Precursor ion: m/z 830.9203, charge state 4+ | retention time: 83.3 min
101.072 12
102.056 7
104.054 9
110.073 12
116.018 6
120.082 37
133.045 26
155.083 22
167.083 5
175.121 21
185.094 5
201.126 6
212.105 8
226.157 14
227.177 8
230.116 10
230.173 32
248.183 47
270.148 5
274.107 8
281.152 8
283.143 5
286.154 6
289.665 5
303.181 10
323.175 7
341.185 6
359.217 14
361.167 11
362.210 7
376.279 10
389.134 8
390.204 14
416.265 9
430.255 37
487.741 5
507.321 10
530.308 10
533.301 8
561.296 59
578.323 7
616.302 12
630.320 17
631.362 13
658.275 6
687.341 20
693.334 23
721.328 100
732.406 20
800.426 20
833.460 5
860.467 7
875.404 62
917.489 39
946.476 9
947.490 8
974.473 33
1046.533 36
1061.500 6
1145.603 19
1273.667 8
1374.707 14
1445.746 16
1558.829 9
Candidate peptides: {"[TMT6plex]-EAMC[Carbamidomethyl]PGVSGEDSSLLLATQVEGQTTNLQR": "very strong, 99%"}
Modifications: a TMT 6/10/11-plex tag on the N-terminus and carbamidomethylation on C4; Precursor mass error: +8.8 ppm; Protein: Junction plakoglobin (Jup, Q02257); Measured neutral mass: 3319.652 Da; Order not fixed by the main ion series: P5-G6, G9-L15
Labelled peaks: 721.328 b4; 875.404 b6; 561.296 b3; 917.489 y8; 430.255 b2; 1046.533 y9; 974.473 b7; 230.173 whole tag; 133.045 Imm-C(cam); 693.334 a4; 155.083 int. PG; 175.121 y1; 732.406 y6; 1145.603 y10; 1445.746 y13; 359.217 b1; 1374.707 y12; 631.362 y5; 101.072 Imm-Q; 230.116 int. TQ; 530.308 y4; 303.181 y2; 1558.829 y14; 946.476 a7; 416.265 y3; 104.054 Imm-M; 389.134 int. MC[Carbamidomethyl]P; 1273.667 y11; 212.105 int. TQ-H2O; 227.177 int. LL; 533.301 a3; 274.107 int. SGE; 860.467 y7; 102.056 Imm-E; 1061.500 b8; 201.126 int. SL; 341.185 int. PGVS; 286.154 y2-NH3

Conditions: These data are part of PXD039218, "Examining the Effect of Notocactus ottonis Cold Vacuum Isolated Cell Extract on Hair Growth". The sample: organism: Mus musculus; material: skin; treatment: vehicle (propylene glycol, ethanol, water); time: 1 week; fraction: 4. Proteins were subjected to digestion with trypsin. Fragmentation: HCD; instrument: Q Exactive.